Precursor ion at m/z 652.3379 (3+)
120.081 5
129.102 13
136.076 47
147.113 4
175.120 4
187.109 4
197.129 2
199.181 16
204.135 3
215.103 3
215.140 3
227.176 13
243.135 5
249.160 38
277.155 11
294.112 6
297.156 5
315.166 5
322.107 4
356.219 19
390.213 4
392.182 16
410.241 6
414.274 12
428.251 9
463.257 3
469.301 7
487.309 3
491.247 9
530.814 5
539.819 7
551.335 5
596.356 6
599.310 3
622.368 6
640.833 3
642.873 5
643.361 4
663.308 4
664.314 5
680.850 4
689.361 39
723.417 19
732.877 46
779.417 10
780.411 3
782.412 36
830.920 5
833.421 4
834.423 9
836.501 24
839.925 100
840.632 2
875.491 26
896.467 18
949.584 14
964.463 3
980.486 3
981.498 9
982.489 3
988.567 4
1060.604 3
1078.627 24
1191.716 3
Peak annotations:
y1 175.12
y4 487.31
y6 779.42
y6 2+ 390.21
y11 2+ 640.83
y12 2+ 689.36
y13 2+ 732.88
y14 2+ 782.41
y15 2+ 839.93
y16 2+ 896.47
b2 277.16
b3 392.18
b4 491.25
y12-NH3 2+ 680.85
y15-H2O 2+ 830.92
a2 249.16
a4 463.26
internal VS 187.11
internal DV 215.10
immonium Y 136.08
Putative peptide: YLDVSPSVISDYEVGRR, probability 99%
Modified residues: none
Calculated monoisotopic mass: 1953.9796 Da
Error: +6.3 ppm
Matched intensity: 54%
Bond coverage: 9 of 16
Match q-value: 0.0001
Source protein: HTH cro/C1-type domain-containing protein (MMP1210, Q6LXY4)
Protein positions: 39-55
Protein's organism: Methanococcus maripaludis
Measured neutral mass: 1953.992 Da
Residues the ladder does not order: S7-D11, Y12-E13, V14-R16
Looks chimeric with: ILEILTAHPLGK (2+), giving y1 147.11, y2 204.14, b2 227.18, b3 356.22, y4 414.27, b4 469.30, y5 551.34, y6 622.37, y7 723.42, y8 836.50, y9 949.58, y10 1078.63, y11 1191.72

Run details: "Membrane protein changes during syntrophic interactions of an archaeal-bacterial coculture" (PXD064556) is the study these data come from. Organisms in this study: Nitratidesulfovibrio vulgaris str. Hildenborough and Methanococcus maripaludis S2. Proteins were subjected to digestion with trypsin. Spectra from Orbitrap Exploris 480, fragmentation method HCD.